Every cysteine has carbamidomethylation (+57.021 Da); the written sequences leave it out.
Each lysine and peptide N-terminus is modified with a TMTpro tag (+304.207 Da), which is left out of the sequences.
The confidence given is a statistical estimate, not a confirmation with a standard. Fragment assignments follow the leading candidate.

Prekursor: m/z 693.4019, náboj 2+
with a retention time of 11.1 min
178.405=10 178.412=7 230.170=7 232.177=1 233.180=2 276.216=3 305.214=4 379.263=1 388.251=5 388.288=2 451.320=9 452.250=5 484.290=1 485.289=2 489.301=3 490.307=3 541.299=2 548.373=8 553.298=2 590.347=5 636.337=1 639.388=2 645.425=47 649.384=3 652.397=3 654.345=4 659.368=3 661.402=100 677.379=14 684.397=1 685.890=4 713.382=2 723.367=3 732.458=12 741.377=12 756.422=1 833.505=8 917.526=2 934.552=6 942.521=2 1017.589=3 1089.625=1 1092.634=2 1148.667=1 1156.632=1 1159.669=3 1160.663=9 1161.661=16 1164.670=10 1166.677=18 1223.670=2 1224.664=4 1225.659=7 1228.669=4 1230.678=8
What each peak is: y1 +K 451.320 | y2 +P 548.373 | y3 +P 645.425 | y4 +S 732.458 | y5 +T 833.505 | y6 +T 934.552 | b1 +M[Oxidation] 452.250 | b2 +T 553.298 | b3 +T 654.345 | b4 +S 741.377 | y6-NH3 917.526 | b2-CH4SO 489.301 | b3-CH4SO 590.347 | b3-H2O 636.337 | b4-CH4SO 677.379 | b4-H2O 723.367 | a4 713.382 | precursor-CH4SO++ 661.402 | precursor-H2O++ 684.397 | cleaved tag 305.214
Putative IDs:
1. M[Oxidation]TTSPPK | 99%
Modified residues: oxidation on M1 | Elemental formula: C48[13C]14H106N10[15N]4O18S | Error: +0.8 ppm | Backbone bonds with an ion: 6 of 6 | Source protein: E3 ubiquitin-protein ligase UBR4 (UBR4, Q5T4S7) | Location: 1471-1477 | Observed mass: 1384.789 Da

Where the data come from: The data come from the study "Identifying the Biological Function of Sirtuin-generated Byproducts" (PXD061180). The material is from Homo sapiens. Sample conditions: strain: HCT116; material: cell lysate; extract: soluble fraction after 48-58 °C heat gradient; multiplexed treatments: water control, O-acetyl-ADP-ribose, ADP-ribose, nicotinamide, NAD, AMP (1 mM each). Digested with trypsin. Instrument: Orbitrap Fusion Lumos, HCD.